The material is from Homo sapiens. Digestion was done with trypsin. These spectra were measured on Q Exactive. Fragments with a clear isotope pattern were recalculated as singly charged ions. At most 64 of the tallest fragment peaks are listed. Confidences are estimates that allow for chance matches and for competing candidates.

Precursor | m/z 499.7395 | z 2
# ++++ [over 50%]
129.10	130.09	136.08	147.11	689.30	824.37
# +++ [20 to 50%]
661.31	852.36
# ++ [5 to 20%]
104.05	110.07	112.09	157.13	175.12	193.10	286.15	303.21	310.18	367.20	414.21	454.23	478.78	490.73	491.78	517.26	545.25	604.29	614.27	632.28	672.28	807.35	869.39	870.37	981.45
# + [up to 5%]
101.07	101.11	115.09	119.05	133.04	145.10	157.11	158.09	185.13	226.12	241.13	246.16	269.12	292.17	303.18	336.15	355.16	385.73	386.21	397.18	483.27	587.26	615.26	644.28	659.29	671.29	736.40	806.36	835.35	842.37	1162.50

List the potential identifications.
REQMSGYK (prob. 99%)

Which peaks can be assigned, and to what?
imm(Q) 101.07, imm(K) 101.11, imm(M) 104.05, imm(R-NH3) 112.09, y1-H2O 129.10, y1-NH3 130.09, imm(Y) 136.08, y1 147.11, b2-NH3 269.12, b2 286.15, y2-H2O 292.17, y2 310.18, b6-H2O(2+) 336.15, y3 367.20, a3 386.21, b3-NH3 397.18, b3 414.21, y4 454.23, precursor-H2O(2+) 490.73, a4 517.26, b4 545.25, a5 604.29, b5-H2O 614.27, b5-NH3 615.26, b5 632.28, a6 661.31, b6-H2O 671.29, b6-NH3 672.28, b6 689.30, y7-H2O 824.37, b7-NH3 835.35, y7 842.37, b7 852.36

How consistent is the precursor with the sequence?
The theoretical m/z is 499.7398, which gives an error of -0.7 ppm.